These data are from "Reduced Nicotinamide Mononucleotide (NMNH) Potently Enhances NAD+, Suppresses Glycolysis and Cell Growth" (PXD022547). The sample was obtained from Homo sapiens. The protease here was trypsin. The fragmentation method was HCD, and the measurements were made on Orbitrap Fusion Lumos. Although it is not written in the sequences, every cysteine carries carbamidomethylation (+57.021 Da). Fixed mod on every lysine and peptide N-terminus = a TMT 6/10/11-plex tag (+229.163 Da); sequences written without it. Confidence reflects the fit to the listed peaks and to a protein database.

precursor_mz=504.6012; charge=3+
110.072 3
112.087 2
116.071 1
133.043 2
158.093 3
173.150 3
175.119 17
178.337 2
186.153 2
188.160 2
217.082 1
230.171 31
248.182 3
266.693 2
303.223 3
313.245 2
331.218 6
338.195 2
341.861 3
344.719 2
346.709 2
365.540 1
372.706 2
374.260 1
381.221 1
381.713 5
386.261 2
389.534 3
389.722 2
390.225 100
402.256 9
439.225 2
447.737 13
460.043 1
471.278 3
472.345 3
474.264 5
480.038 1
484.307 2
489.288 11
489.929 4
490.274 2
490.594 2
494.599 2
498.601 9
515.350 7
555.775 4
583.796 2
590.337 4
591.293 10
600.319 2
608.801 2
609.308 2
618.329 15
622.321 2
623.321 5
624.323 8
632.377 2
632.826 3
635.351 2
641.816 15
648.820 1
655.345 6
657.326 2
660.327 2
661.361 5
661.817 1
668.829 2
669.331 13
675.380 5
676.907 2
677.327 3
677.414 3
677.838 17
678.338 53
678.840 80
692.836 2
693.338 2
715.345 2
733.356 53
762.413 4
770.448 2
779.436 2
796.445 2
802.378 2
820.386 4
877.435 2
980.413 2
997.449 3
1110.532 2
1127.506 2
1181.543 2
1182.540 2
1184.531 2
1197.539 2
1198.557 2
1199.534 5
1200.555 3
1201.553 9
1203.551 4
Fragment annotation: y1 = 175.119, y2^2 = 266.693, y3^2 = 346.709, y4 = 779.436, y4^2 = 390.225, y5^2 = 447.737, y7 = 1110.532, y7^2 = 555.775, y8^2 = 591.293, b1 = 331.218, b2 = 402.256, b3 = 489.288, b4 = 618.329, b5 = 733.356, b6 = 820.386, b7 = 980.413, y1-17 = 158.093, y2-17 = 515.350, y3-17 = 675.380, y3-17^2 = 338.195, y4-17 = 762.413, y4-18^2 = 381.221, y4-17^2 = 381.713, y5-17 = 877.435, y5-17^2 = 439.225, b3-18 = 471.278, b4-18 = 600.319, b5-18 = 715.345, b6-18 = 802.378, a1 = 303.223, a2 = 374.260, a4 = 590.337, precursor-18^3 = 498.601, SE internal = 217.082, R-17 immonium = 112.087, C(cam) immonium = 133.043, cleaved tag = 230.171
ID: TASEDSCKR
Conf.: 0.99
Chemical formula: C55[13C]8H108N16[15N]2O22S
Mass error: +0.2 ppm
Protein: Desmoplakin (DSP, P15924)
Taxon: Homo sapiens
Neutral mass: 1510.782 Da
Residues whose order the peaks leave open: none